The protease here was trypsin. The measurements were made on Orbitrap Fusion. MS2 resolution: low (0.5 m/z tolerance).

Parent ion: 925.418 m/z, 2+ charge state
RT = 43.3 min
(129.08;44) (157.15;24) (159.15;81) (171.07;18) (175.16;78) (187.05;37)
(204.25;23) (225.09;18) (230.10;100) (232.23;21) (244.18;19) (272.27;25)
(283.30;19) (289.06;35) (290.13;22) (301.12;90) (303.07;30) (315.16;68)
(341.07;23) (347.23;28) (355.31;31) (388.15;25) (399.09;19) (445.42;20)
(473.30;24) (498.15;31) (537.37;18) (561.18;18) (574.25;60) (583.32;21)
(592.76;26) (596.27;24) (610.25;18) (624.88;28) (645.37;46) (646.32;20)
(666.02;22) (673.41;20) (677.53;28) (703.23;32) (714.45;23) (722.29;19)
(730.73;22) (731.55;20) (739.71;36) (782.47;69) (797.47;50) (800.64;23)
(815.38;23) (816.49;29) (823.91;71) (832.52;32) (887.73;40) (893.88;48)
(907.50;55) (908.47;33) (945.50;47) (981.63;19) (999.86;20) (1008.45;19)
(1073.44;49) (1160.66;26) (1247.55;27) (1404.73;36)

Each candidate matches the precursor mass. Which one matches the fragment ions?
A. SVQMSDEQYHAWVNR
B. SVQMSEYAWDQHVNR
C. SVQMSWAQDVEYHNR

The answer is A, SVQMSDEQYHAWVNR. Matches among the b and y ions: 16 for A, 9 for B and 7 for C.

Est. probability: 0.99
Fragment matches: [(175.16, "y1"), (782.47, "y6"), (315.16, "b3"), (574.25, "y4"), (1073.44, "y8"), (945.50, "y7"), (645.37, "y5"), (187.05, "b2"), (1404.73, "y11"), (289.06, "y2"), (832.52, "y13++"), (703.23, "y11++"), (388.15, "y3"), (272.27, "y2-NH3"), (473.30, "y7++"), (157.15, "y1-H2O"), (646.32, "y5 isotope"), (537.37, "y8++")]